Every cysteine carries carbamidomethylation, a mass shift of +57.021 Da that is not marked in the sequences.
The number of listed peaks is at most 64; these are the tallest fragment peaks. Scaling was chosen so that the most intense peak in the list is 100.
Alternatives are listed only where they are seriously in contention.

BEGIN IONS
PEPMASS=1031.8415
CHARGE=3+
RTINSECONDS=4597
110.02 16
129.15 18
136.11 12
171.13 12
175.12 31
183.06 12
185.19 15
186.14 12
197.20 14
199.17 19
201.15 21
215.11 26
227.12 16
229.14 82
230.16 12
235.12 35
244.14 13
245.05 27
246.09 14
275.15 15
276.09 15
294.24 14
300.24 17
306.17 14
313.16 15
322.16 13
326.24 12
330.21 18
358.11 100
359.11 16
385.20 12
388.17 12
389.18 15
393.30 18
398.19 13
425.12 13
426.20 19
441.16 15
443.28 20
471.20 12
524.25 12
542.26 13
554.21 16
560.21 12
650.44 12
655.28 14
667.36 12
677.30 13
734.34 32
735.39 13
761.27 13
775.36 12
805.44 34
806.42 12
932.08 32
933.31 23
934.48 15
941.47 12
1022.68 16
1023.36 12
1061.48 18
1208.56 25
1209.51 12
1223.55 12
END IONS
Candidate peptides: {"IDEITTDVDKTPHAWYFQQAGNGIFAR": "99%"}
PTMs: none | Elemental formula: C140H205N37O43 | Precursor error: +1.1 ppm | Bond coverage: 12 of 26 | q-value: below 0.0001 | Measured neutral mass: 3092.503 Da | Order taken from the database: I1-D2, T5-T11, P12-Y16, N22-I24
Annotation:
immonium H	110.02
immonium Y	136.11
y1	175.12
y3²⁺	197.20
a2	201.15
b2	229.14
y2	246.09
b3	358.11
b3 isotope	359.11
y3	393.30
b4	471.20
b5-H2O	554.21
b6-H2O or y17³⁺	655.28
y6	677.30
y7	734.34
y7 isotope	735.39
y8	805.44
y8 isotope	806.42
y16²⁺	932.08
y10	1061.48
y11	1208.56
y11 isotope	1209.51

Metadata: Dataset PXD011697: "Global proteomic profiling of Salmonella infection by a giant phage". The analysed material came from Salmonella phage SPN3US. Sample details: material: cells; medium: M9CA medium with glucose. The digestion used trypsin. Spectrometer: Orbitrap Fusion Lumos. Fragments were measured at unit resolution, so match them within 0.5 m/z.